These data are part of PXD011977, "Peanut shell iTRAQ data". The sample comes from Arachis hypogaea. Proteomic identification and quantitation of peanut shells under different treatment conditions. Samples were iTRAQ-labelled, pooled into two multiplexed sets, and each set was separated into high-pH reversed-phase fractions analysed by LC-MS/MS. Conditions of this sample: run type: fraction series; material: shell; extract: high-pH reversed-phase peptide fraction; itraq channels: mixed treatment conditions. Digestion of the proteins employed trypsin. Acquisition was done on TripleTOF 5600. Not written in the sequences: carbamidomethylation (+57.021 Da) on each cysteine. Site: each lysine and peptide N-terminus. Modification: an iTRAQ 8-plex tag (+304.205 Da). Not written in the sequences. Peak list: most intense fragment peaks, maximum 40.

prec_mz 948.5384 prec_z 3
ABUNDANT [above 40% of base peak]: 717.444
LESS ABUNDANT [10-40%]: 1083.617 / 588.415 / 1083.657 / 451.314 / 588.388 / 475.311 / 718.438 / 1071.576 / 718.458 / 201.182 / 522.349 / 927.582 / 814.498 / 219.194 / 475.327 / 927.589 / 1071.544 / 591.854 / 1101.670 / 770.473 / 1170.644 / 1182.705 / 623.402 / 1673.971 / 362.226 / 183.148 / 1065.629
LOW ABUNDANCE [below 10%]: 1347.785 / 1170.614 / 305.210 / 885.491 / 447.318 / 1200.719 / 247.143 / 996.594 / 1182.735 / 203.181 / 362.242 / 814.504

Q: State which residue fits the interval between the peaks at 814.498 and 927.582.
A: Taking the difference yields 113.084, in agreement with leucine or isoleucine (L/I), residue mass 113.084.

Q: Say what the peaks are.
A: 451.314 y1 +K; 522.349 y2 +A; 623.402 y3 +T; 770.473 y4 +F; 885.491 y5 +D; 1071.576 y7 +N(deam)A; 1170.644 y8 +V; 475.311 b2 +GL; 717.444 b4 +IE; 814.498 b5 +P; 927.582 b6 +I; 1200.719 b9 +SSV; 1347.785 b10 +F; 1673.971 b13 +VNL; 996.594 b7-H2O; 1083.617 b8-H2O; 1182.705 b9-H2O; 447.318 a2; 247.143 VF internal

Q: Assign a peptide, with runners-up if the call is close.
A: GLIEPISSVFVNLVN(deam)ADFTAK
Estimated probability: 90%

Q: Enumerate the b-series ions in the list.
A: b2, b4, b5, b6, b9, b10 and b13.

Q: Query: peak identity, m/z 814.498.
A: m/z 814.498 corresponds to b5, i.e. the first 5 residues (GLIEP), charge 1+.

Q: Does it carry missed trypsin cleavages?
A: No.

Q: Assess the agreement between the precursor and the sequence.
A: Compared with the calculated m/z (948.5387), the error amounts to -0.3 ppm.